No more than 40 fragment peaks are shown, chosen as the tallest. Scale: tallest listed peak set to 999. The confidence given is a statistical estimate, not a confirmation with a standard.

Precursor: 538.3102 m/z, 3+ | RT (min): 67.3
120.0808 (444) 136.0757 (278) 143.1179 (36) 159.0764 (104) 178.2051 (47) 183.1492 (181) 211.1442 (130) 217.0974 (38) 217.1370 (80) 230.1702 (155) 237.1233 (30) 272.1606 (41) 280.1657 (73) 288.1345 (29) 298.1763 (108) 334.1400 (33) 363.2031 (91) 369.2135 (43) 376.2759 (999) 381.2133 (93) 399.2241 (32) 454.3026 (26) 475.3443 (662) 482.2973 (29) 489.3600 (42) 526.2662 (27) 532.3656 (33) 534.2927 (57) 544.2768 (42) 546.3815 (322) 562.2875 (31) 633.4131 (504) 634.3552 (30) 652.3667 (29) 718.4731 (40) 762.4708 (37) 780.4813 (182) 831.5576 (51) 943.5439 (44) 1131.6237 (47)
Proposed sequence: TGLPLSTYFSAVK[TMT6plex] (tentative, 50%); or TGLPISTYFSAVK[TMT6plex] (tentative, 50%)
Peak assignments (top candidate):
| m/z | ion |
|---|---|
| 120.0808 | immonium F |
| 136.0757 | immonium Y |
| 159.0764 | b2 |
| 183.1492 | int. LP-CO |
| 211.1442 | int. LP |
| 230.1702 | intact tag |
| 272.1606 | b3 |
| 280.1657 | int. PLS-H2O |
| 298.1763 | int. PLS |
| 369.2135 | b4 |
| 376.2759 | y1 |
| 399.2241 | int. PLST |
| 454.3026 | a5 |
| 475.3443 | y2 |
| 482.2973 | b5 |
| 546.3815 | y3 |
| 562.2875 | int. PLSTY |
| 633.4131 | y4 |
| 652.3667 | b7-H2O |
| 762.4708 | y5-H2O |
| 780.4813 | y5 |
| 943.5439 | y6 |
| 1131.6237 | y8 |

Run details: The sample was prepared from Mus musculus. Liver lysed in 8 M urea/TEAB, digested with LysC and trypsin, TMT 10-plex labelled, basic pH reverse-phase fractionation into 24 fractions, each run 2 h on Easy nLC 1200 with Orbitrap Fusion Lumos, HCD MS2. Digested with trypsin. The spectra come from Orbitrap Fusion Lumos, and fragmentation was by HCD.